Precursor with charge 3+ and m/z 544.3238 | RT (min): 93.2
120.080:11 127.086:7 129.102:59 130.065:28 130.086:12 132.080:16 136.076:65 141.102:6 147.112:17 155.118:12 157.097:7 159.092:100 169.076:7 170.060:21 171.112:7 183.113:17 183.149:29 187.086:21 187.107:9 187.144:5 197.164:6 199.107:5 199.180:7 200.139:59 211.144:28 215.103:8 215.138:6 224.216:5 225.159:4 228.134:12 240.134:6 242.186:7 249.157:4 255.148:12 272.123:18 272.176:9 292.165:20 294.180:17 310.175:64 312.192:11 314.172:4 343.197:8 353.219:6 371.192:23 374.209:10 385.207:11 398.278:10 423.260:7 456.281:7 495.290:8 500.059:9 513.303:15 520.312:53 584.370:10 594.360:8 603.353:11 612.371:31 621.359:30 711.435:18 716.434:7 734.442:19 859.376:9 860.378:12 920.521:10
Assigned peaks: y1 147.11, y2 310.18, y3 423.26, y4 520.31, y5 621.36, y6 734.44, y7 920.52, b2 242.19, b4 398.28, b5 513.30, b6 612.37, b7 711.44, y1-H2O 129.10, y1-NH3 130.09, y2-H2O 292.17, y5-H2O 603.35, y6-H2O 716.43, b2-NH3 225.16, b3-H2O²⁺ 141.10, b5-H2O 495.29, b6-H2O 594.36, int. GV 157.10, int. LG 171.11, int. PI-CO 183.15, int. VD-CO 187.11, int. LT-CO 187.14, int. TP 199.11, int. PI 211.14, int. VD 215.10, int. LT 215.14, int. GVD 272.12, int. LTP-H2O 294.18, int. LTP 312.19, int. VDV 314.17, int. GVDV 371.19, int. PIY 374.21, int. LGVD 385.21, Imm-Y 136.08, Imm-W 159.09
Candidate: KLGVDVVWLTPIYK [0.99]
Mods: none
Chemical formula: C80H127N17O19
Calculated mass: 1629.9494 Da
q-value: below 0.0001
Species: Priestia megaterium
Observed mass: 1629.950 Da
Residues the ladder does not order: K1-L2, G3-V4

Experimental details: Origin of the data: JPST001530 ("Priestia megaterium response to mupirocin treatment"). Sample from Priestia megaterium NBRC 15308 = ATCC 14581. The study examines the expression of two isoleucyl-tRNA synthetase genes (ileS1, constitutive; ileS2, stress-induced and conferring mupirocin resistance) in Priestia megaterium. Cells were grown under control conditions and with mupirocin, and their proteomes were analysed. Experimental condition: strain: NBRC 15308 (ATCC 14581). Cleaved with trypsin. Data acquired on Q Exactive.